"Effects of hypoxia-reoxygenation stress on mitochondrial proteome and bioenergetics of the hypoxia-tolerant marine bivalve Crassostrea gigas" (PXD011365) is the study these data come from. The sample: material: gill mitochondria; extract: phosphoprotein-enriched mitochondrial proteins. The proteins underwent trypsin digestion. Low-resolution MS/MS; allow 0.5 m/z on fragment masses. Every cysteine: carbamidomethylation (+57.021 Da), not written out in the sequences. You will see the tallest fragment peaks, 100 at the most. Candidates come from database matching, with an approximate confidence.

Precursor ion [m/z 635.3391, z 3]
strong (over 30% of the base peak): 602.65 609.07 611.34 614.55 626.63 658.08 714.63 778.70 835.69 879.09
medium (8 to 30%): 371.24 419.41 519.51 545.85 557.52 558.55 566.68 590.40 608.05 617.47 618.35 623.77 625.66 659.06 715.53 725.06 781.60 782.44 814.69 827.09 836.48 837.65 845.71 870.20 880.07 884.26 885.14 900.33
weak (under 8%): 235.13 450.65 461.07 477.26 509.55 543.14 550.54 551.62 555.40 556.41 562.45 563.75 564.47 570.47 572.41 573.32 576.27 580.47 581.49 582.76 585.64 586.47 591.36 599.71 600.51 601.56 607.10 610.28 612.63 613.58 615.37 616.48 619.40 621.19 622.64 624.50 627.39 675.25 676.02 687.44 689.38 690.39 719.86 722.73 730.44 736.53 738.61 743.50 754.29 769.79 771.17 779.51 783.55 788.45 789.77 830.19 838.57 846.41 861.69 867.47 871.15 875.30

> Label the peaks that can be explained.
235.13 b2, 477.26 b4, 519.51 y14+++, 557.52 y15+++, 590.40 b5, 591.36 b5 isotope, 614.55 y11++, 658.08 y12++, 714.63 y13++, 778.70 y14++, 835.69 y15++, 879.09 y16++

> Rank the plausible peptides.
  FSNQLSGAIVMERPNIK - 0.99

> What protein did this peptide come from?
vesicle-fusing ATPase (CGI_10010435, K1QKK5), residues 395 to 411; it is shared, with other genes numbering 1.

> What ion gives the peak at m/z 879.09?
m/z: 879.09 | Ion: y16++ | Description: the last 16 residues (SNQLSGAIVMERPNIK), charge 2+